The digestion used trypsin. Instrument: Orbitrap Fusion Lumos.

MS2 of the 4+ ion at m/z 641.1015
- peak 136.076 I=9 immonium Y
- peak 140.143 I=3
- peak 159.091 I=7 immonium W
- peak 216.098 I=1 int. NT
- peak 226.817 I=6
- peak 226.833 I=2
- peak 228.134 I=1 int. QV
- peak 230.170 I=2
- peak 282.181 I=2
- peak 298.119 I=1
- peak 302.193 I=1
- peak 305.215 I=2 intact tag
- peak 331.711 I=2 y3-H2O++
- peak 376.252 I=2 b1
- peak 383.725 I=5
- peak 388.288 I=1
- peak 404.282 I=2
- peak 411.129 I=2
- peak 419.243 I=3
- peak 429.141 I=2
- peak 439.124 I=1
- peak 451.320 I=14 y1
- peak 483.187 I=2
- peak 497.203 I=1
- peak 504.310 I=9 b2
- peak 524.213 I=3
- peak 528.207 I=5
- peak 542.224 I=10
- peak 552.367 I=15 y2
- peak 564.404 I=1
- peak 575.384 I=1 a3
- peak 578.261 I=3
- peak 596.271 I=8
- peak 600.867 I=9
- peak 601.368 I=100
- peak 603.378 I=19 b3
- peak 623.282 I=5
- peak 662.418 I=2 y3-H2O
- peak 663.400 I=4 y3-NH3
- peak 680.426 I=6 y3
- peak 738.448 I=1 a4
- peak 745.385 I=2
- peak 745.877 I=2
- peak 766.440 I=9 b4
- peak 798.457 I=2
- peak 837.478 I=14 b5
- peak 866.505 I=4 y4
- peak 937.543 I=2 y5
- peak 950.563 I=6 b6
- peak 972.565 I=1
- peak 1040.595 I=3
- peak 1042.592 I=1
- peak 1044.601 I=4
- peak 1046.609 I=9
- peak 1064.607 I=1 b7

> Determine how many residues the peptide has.
The peptide has 18 residues.

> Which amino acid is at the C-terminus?
Residue: lysine (K).

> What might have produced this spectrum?
[TMTpro]-AQVYALNTSDGTVAWQTK[TMTpro]
Probability: 0.99
Lower-ranked matches: n/a

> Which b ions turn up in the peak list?
b1, b2, b3, b4, b5, b6 and b7.

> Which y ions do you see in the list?
y1, y2, y3, y4 and y5.